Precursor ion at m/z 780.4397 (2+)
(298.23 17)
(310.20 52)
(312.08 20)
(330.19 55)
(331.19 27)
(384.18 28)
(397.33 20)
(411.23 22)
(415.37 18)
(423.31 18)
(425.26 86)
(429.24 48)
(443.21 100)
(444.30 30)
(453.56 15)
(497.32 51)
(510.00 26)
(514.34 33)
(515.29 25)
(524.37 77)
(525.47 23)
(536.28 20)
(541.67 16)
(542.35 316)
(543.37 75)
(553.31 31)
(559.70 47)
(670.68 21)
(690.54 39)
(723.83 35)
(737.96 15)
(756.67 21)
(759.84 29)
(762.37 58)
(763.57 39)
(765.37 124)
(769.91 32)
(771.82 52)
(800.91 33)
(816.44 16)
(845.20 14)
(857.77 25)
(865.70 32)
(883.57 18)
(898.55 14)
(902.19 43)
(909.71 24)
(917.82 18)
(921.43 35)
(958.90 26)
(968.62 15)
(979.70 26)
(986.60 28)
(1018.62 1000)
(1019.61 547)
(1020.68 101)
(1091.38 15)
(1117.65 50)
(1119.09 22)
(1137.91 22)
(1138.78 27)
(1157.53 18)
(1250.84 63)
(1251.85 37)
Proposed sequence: SELLVPGSQLILGPH (very strong)
Formula: C71H118N18O21
Precursor error: -4.5 ppm
Explained intensity: 67%
Bond coverage: 5 of 14
From protein: Ribonucleases P/MRP protein subunit POP1 (POP1, Q99575)
Location: 577-591
Residues the ladder does not order: S1-L3, P6-I11, G13-H15
Peak assignments:
(298.23 17) ?
(310.20 52) y3+
(312.08 20) ?
(330.19 55) b3+
(331.19 27) ?
(384.18 28) ?
(397.33 20) ?
(411.23 22) ?
(415.37 18) ?
(423.31 18) y4+
(425.26 86) b4-H2O+
(429.24 48) ?
(443.21 100) b4+
(444.30 30) b4+ M+1
(453.56 15) ?
(497.32 51) ?
(510.00 26) y10++
(514.34 33) a5+
(515.29 25) ?
(524.37 77) b5-H2O+
(525.47 23) b5-H2O+ M+1
(536.28 20) ?
(541.67 16) ?
(542.35 316) b5+
(543.37 75) b5+ M+1
(553.31 31) ?
(559.70 47) ?
(670.68 21) ?
(690.54 39) ?
(723.83 35) ?
(737.96 15) ?
(756.67 21) ?
(759.84 29) ?
(762.37 58) ?
(763.57 39) ?
(765.37 124) b8-H2O+
(769.91 32) ?
(771.82 52) ?
(800.91 33) ?
(816.44 16) ?
(845.20 14) ?
(857.77 25) ?
(865.70 32) ?
(883.57 18) ?
(898.55 14) ?
(902.19 43) ?
(909.71 24) ?
(917.82 18) ?
(921.43 35) ?
(958.90 26) ?
(968.62 15) ?
(979.70 26) ?
(986.60 28) ?
(1018.62 1000) y10+
(1019.61 547) y10+ M+1
(1020.68 101) ?
(1091.38 15) ?
(1117.65 50) y11+
(1119.09 22) ?
(1137.91 22) ?
(1138.78 27) ?
(1157.53 18) ?
(1250.84 63) b12+
(1251.85 37) b12+ M+1

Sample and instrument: The specimen is from Homo sapiens. Proteins were digested with trypsin. Fragmentation: CID; instrument: LTQ Orbitrap Velos. The fragment scans are low resolution (about ±0.5 m/z).